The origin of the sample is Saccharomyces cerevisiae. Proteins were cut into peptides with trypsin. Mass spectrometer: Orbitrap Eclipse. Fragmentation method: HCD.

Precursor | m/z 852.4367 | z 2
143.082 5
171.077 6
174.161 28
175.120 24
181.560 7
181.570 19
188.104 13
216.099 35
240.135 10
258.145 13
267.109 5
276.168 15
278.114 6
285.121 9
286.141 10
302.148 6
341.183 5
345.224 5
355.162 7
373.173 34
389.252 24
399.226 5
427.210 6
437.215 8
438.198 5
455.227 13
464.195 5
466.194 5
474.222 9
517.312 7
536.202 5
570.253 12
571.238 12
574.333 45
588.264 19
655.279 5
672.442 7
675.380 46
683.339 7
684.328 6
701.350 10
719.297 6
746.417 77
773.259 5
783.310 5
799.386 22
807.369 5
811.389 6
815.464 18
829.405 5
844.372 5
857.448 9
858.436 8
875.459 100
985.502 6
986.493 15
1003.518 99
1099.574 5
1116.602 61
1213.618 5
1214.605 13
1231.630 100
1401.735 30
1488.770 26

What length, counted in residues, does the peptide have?
15 amino acid residues.

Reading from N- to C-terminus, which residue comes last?
It is arginine (R).

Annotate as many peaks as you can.
175.120 y1+; 276.168 y2+; 389.252 y3+; 517.312 y4+; 574.333 y5+; 675.380 y6+; 746.417 y7+; 875.459 y8+; 1003.518 y9+; 1116.602 y10+; 1231.630 y11+; 1401.735 y12+; 1488.770 y13+; 216.099 b2+; 588.264 b5+; 701.350 b6+; 829.405 b7+; 857.448 y8-H2O+; 858.436 y8-NH3+; 985.502 y9-H2O+; 986.493 y9-NH3+; 1099.574 y10-NH3+; 1213.618 y11-H2O+; 1214.605 y11-NH3+; 285.121 b3-H2O+; 455.227 b4-H2O+; 570.253 b5-H2O+; 571.238 b5-NH3+; 683.339 b6-H2O+; 684.328 b6-NH3+; 811.389 b7-H2O+; 188.104 a2+; 240.135 internal SK(+42.01)-H2O; 258.145 internal SK(+42.01); 286.141 internal K(+42.01)D; 355.162 internal SK(+42.01)D-H2O; 373.173 internal SK(+42.01)D; 399.226 internal K(+42.01)DL; 474.222 internal TSK(+42.01)D

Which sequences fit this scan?
NTSK(+42.01)DLQEATGQLTR (99%)

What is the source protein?
ATP-dependent permease MDL2, mitochondrial (MDL2, P33311), residues 294 to 308.

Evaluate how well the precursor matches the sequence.
With a calculated m/z of 852.4316, the error comes to +6.0 ppm.